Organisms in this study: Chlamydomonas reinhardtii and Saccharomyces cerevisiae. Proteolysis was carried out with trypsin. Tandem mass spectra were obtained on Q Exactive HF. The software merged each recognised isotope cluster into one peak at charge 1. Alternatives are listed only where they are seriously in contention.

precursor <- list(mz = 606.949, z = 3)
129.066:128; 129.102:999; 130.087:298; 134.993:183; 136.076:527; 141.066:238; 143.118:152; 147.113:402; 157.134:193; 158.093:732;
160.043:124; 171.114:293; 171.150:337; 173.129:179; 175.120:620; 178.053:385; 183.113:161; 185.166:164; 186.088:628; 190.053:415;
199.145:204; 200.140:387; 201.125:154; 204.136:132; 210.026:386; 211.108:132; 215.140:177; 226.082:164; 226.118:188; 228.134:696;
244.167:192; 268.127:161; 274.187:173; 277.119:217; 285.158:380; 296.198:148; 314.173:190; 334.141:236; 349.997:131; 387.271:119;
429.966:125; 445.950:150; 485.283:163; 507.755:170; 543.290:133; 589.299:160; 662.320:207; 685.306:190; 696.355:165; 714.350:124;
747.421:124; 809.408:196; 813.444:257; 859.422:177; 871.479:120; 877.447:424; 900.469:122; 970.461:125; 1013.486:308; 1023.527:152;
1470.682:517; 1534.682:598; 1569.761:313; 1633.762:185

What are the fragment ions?
158.093: a2
175.120: y1
186.088: b2
268.127: b3-NH3
274.187: y2
285.158: b3
387.271: y3
507.755: y8^2+
685.306: y11-H2O^2+
813.444: y7-CH4SO
859.422: y7-H2O
877.447: y7
1470.682: y12-CH4SO
1534.682: y12
1569.761: y13-CH4SO
1633.762: y13

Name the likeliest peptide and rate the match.
1. NAVFEEDHDEM[Oxidation]VIVR [99%]

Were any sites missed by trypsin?
No, none.

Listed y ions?
y1, y2, y3, y7, y8, y12 and y13.